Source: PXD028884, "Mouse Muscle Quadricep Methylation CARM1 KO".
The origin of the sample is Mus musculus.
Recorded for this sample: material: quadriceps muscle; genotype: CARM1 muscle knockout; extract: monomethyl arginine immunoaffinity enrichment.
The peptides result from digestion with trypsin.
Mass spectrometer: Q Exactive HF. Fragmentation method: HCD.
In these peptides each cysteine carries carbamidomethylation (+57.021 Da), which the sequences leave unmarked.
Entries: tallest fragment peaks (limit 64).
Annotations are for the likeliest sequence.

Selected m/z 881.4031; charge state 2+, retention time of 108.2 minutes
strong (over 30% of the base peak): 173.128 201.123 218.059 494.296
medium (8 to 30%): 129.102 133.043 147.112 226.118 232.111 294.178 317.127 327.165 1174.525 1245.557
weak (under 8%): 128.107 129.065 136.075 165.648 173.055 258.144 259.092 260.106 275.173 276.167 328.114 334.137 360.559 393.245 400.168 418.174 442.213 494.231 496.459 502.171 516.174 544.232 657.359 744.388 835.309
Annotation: 147.11 (y1), 294.18 (y2), 393.25 (y3), 494.30 (y4), 657.36 (y5), 744.39 (y6), 1174.53 (y10), 1245.56 (y11), 201.12 (b2), 258.14 (b3), 418.17 (b4), 129.10 (y1-H2O), 276.17 (y2-H2O), 400.17 (b4-H2O), 173.13 (a2), 129.07 (AG internal), 173.06 (GD internal), 218.06 (GC internal), 232.11 (CV-CO internal), 259.09 (EE internal), 260.11 (CV internal), 317.13 (VGC internal), 133.04 (immonium C(cam)), 136.08 (immonium Y)
Call: TVGCVAGDEESYTVFK [99%]
Mods: only the fixed ones
Precursor error: -0.6 ppm
Intensity explained: 82%
Protein: Creatine kinase M-type (Ckm, P07310)
Location: 71-86
Species: Mus musculus
Precursor neutral mass: 1760.792 Da